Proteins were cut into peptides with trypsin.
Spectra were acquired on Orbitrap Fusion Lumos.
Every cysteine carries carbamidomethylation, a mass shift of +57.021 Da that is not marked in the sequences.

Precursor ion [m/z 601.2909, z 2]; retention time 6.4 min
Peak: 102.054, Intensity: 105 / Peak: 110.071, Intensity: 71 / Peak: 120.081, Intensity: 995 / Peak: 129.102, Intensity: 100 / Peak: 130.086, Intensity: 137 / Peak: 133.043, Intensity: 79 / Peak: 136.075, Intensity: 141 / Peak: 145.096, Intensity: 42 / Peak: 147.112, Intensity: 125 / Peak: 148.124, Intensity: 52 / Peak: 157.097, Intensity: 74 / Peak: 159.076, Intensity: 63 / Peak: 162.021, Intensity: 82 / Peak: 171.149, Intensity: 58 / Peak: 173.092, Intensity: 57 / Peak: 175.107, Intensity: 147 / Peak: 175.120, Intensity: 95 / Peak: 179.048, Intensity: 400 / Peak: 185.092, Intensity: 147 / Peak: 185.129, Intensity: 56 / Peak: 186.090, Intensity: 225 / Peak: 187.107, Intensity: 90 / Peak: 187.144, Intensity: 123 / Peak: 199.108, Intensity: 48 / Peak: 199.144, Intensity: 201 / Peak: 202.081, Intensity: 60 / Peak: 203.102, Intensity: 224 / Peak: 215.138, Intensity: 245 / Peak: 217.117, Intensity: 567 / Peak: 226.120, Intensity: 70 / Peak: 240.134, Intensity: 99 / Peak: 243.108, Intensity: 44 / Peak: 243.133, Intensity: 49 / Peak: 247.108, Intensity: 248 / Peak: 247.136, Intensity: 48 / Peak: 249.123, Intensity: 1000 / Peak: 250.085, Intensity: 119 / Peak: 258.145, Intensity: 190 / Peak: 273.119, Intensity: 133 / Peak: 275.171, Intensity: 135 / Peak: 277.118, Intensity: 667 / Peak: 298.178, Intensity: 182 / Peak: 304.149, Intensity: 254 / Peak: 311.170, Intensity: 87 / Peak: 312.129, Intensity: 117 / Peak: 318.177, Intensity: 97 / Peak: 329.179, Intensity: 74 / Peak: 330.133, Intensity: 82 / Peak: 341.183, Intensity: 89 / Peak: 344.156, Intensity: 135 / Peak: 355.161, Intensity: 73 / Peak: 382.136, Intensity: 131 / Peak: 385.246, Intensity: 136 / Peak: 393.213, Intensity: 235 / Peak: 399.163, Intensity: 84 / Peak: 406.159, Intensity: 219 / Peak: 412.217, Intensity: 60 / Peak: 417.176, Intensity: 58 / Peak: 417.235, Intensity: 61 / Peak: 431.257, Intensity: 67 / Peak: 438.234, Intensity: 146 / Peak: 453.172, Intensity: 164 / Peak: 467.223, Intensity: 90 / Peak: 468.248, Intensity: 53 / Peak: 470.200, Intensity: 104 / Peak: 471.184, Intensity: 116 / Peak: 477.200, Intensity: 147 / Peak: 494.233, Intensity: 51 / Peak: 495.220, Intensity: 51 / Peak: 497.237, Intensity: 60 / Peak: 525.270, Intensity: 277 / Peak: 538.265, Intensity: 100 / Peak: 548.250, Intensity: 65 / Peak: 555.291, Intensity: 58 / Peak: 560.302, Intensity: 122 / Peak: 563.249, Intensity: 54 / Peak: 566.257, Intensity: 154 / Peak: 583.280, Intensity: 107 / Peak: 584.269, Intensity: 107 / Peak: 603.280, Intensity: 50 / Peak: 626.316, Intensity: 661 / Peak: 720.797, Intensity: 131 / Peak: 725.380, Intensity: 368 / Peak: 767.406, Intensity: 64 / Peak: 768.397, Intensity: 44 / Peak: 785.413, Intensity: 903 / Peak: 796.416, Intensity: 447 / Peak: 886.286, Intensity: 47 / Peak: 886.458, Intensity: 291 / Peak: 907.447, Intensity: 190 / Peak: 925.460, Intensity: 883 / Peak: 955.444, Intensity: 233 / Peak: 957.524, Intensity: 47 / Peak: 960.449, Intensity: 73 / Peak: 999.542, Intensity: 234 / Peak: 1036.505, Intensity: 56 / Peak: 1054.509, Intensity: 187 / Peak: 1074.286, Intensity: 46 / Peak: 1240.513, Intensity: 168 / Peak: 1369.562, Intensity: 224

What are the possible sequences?
FEEAVTSYQK
How sure: 99%

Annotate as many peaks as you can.
imm. E at 102.05, imm. F at 120.08, y1-H2O at 129.10, y1-NH3 at 130.09, imm. Y at 136.08, y1 at 147.11, a2 at 249.12, y2-NH3 at 258.15, y2 at 275.17, b2 at 277.12, b3 at 406.16, y3 at 438.23, b4 at 477.20, y4 at 525.27, y5 at 626.32, y6 at 725.38, y7 at 796.42, y8-H2O at 907.45, y8 at 925.46, y9-H2O at 1036.51, y9 at 1054.51

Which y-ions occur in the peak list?
y1, y2, y3, y4, y5, y6, y7, y8 and y9.

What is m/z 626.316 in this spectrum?
The peak at m/z 626.316 is the ion y5, which here means the last 5 residues (TSYQK), charge 1+.

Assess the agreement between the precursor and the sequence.
Error +0.8 ppm vs. calculated m/z 601.2904.

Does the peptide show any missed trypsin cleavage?
There are none.